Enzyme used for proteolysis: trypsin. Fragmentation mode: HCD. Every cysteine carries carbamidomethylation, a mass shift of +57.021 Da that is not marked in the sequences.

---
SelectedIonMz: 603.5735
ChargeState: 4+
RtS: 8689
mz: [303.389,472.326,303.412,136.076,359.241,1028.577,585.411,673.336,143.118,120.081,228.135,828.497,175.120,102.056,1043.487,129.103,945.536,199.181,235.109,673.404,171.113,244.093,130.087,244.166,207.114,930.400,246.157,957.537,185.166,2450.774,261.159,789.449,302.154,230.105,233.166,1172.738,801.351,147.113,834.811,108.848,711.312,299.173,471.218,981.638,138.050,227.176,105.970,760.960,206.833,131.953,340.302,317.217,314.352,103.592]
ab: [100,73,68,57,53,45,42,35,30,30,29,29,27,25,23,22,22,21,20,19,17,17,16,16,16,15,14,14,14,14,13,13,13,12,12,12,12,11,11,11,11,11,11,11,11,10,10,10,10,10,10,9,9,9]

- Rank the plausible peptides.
  AVGCGQVEELIVQAENELILAR
Chance of being right: 99%

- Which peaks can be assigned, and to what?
  E immonium 102.056, a2 143.118, b2 171.113, y1 175.120, b3 228.135, y2 246.157, VQA internal 299.173, y3 359.241, y4 472.326, y5 585.411, y7 828.497, b9 930.400, y8 957.537, y9 1028.577, b10 1043.487

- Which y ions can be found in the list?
  y1, y2, y3, y4, y5, y7, y8 and y9.

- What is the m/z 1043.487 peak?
  m/z 1043.487 is assigned as b10, that is, the first 10 residues (AVGCGQVEEL), charge 1+.

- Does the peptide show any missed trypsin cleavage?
  None.

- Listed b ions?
  b2, b3, b9 and b10.